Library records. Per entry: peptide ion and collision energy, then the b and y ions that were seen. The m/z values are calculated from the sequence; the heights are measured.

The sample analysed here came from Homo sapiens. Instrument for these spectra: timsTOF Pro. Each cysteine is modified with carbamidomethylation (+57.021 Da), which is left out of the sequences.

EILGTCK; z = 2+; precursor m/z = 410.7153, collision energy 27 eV
	307.14 = 51 "y2"
	408.19 = 81 "y3"
	465.21 = 50 "y4"
	578.30 = 100 "y5"
	691.38 = 81 "y6"

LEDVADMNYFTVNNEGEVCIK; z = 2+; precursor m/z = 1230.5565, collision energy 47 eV
	420.23 = 60 "y3"
	528.27 = 46 "b5"
	643.29 = 60 "b6"
	705.36 = 40 "y6"
	774.33 = 100 "b7"
	888.38 = 41 "b8"
	948.45 = 56 "y8"
	1062.49 = 28 "y9"
	1198.51 = 16 "b10"
	1262.60 = 77 "y11"
	1299.56 = 52 "b11"

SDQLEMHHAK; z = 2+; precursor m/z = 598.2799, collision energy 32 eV
	331.12 = 100 "b3"
	492.27 = 59 "y4"
	573.25 = 58 "b5"
	623.31 = 35 "y5"
	752.35 = 64 "y6"
	841.35 = 70 "b7"
	865.43 = 83 "y7"
	1049.45 = 17 "b9"

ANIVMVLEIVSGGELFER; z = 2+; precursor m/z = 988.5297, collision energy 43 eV
	299.17 = 5 "b3"
	398.24 = 48 "b4"
	451.23 = 40 "y3"
	529.28 = 75 "b5"
	628.35 = 52 "b6"
	741.43 = 61 "b7"
	750.38 = 51 "y6"
	807.40 = 50 "y7"
	870.48 = 16 "b8"
	894.43 = 39 "y8"
	983.56 = 60 "b9"
	993.50 = 32 "y9"
	1082.63 = 60 "b10"
	1106.58 = 18 "y10"
	1169.66 = 31 "b11"
	1235.63 = 100 "y11"
	1412.75 = 38 "b14"

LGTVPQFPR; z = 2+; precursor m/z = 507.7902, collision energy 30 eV
	272.16 = 5 "b3"
	272.17 = 3 "y2"
	419.24 = 7 "y3"
	547.30 = 15 "y4"
	596.34 = 3 "b6"
	644.35 = 100 "y5"
	743.41 = 10 "b7"
	743.42 = 8 "y6"
	844.47 = 9 "y7"
	901.49 = 26 "y8"

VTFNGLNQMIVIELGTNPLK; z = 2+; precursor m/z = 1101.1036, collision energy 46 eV
	462.23 = 100 "b4"
	572.34 = 83 "y5"
	629.36 = 27 "y6"
	632.34 = 77 "b6"
	742.45 = 36 "y7"
	746.38 = 82 "b7"
	871.49 = 79 "y8"
	874.44 = 49 "b8"
	984.57 = 80 "y9"
	1005.48 = 76 "b9"
	1083.64 = 33 "y10"
	1118.57 = 47 "b10"
	1196.72 = 47 "y11"
	1217.63 = 66 "b11"

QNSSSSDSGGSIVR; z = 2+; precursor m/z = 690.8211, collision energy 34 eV
	274.19 = 93 "y2"
	417.17 = 82 "b4"
	531.32 = 91 "y5"
	588.35 = 71 "y6"
	675.38 = 100 "y7"
	706.26 = 67 "b7"
	790.41 = 38 "y8"
	877.44 = 94 "y9"
	964.47 = 55 "y10"
	1138.53 = 94 "y12"

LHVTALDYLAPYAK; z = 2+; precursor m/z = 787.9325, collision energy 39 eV
	251.15 = 61 "b2"
	350.22 = 78 "b3"
	381.21 = 60 "y3"
	478.27 = 100 "y4"
	522.30 = 85 "b5"
	662.39 = 52 "y6"
	750.41 = 61 "b7"
	940.48 = 43 "y8"
	1026.56 = 20 "b9"
	1053.56 = 68 "y9"
	1097.60 = 34 "b10"
	1124.60 = 36 "y10"
	1194.65 = 16 "b11"
	1225.65 = 46 "y11"
	1324.71 = 13 "y12"

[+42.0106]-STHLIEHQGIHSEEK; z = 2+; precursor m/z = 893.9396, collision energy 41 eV
	368.16 = 63 "b3"
	481.24 = 45 "b4"
	723.37 = 73 "b6"
	742.37 = 59 "y6"
	1064.51 = 100 "y9"
	1193.55 = 45 "y10"
	1306.64 = 41 "y11"

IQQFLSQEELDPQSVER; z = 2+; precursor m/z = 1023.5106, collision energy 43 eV
	242.15 = 27 "b2"
	304.16 = 27 "y2"
	370.21 = 59 "b3"
	403.23 = 19 "y3"
	490.26 = 32 "y4"
	517.28 = 52 "b4"
	630.36 = 70 "b5"
	715.37 = 100 "y6"
	717.39 = 37 "b6"
	830.40 = 70 "y7"
	845.45 = 48 "b7"
	943.48 = 27 "y8"
	974.49 = 33 "b8"
	1072.53 = 6 "y9"
	1103.54 = 21 "b9"
	1201.57 = 36 "y10"
	1216.62 = 24 "b10"
	1329.63 = 8 "y11"
	1331.65 = 21 "b11"
	1416.66 = 26 "y12"
	1529.74 = 24 "y13"
	1556.76 = 3 "b13"

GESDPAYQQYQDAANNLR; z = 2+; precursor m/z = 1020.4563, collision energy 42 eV
	288.20 = 54 "y2"
	389.13 = 68 "b4"
	402.25 = 31 "y3"
	486.18 = 41 "b5"
	516.29 = 57 "y4"
	557.22 = 100 "b6"
	587.33 = 97 "y5"
	658.36 = 87 "y6"
	720.28 = 73 "b7"
	773.39 = 69 "y7"
	848.34 = 50 "b8"
	901.45 = 41 "y8"
	976.40 = 21 "b9"
	1064.51 = 62 "y9"
	1139.46 = 32 "b10"
	1192.57 = 38 "y10"
	1267.52 = 4 "b11"
	1320.63 = 20 "y11"
	1453.59 = 34 "b13"
	1524.62 = 13 "b14"
	1651.78 = 11 "y14"

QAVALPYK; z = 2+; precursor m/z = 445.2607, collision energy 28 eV
	299.17 = 22 "b3"
	310.18 = 28 "y2"
	407.23 = 100 "y3"
	483.29 = 18 "b5"
	520.31 = 16 "y4"
	580.35 = 10 "b6"
	591.35 = 62 "y5"
	690.42 = 21 "y6"
	743.41 = 26 "b7"
	761.46 = 18 "y7"

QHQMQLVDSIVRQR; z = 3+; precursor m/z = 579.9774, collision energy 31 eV
	383.69 = 49 "b6^2"
	437.25 = 32 "y7^2"
	486.78 = 22 "y8^2"
	490.73 = 50 "b8^2"
	525.22 = 32 "b4"
	543.32 = 100 "y9^2"
	671.43 = 29 "y5"
	758.46 = 22 "y6"
	865.43 = 37 "b7"
	873.49 = 60 "y7"
	980.46 = 54 "b8"
	1067.49 = 22 "b9"